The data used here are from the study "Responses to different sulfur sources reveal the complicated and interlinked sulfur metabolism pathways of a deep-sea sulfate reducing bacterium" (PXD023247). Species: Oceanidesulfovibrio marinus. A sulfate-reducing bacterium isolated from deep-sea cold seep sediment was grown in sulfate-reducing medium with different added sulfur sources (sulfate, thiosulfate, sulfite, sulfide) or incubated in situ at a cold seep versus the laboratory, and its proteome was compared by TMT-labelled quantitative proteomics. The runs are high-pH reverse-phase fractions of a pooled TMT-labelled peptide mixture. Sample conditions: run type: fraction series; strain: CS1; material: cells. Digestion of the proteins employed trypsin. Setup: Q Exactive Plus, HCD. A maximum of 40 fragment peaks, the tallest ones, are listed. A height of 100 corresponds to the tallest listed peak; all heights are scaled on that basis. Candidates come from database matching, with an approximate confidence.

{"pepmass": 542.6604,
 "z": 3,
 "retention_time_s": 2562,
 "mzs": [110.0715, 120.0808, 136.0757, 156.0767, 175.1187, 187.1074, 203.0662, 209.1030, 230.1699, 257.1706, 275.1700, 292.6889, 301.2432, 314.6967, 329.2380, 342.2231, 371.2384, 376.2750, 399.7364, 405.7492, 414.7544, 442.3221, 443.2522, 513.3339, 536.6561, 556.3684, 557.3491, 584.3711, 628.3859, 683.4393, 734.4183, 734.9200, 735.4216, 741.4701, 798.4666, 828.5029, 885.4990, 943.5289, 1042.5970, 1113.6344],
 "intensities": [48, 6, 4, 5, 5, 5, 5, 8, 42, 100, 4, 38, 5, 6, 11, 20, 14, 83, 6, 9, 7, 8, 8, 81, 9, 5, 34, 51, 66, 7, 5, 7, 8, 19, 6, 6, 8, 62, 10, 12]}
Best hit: (+229.16)-VLDALSDVAHK(+229.16) - 99%
Mods: a TMT 6/10/11-plex tag on the N-terminus and a TMT 6/10/11-plex tag on K11
Calculated mass: 1624.9554 Da
Share of listed intensity explained: 89%
Bonds covered: 10 of 10
Protein: Pyridoxal phosphate-dependent aminotransferase family protein (DQK91_13205, A0A6P1ZG08)
Position in protein: 385-395
Taxon: Oceanidesulfovibrio marinus
Stretches of unproven order: none
Peak identities: 110.0715: Imm-H, 203.0662: SD internal, 209.1030: AH internal, 230.1699: intact tag, 257.1706: y2 2+, 292.6889: y3 2+, 301.2432: a1, 329.2380: b1, 342.2231: y4 2+, 376.2750: y1, 399.7364: y5 2+, 442.3221: b2, 443.2522: y6 2+, 513.3339: y2, 536.6561: precursor-H2O 3+, 557.3491: b3, 584.3711: y3, 628.3859: b4, 683.4393: y4, 741.4701: b5, 798.4666: y5, 828.5029: b6, 885.4990: y6, 943.5289: b7, 1042.5970: b8, 1113.6344: b9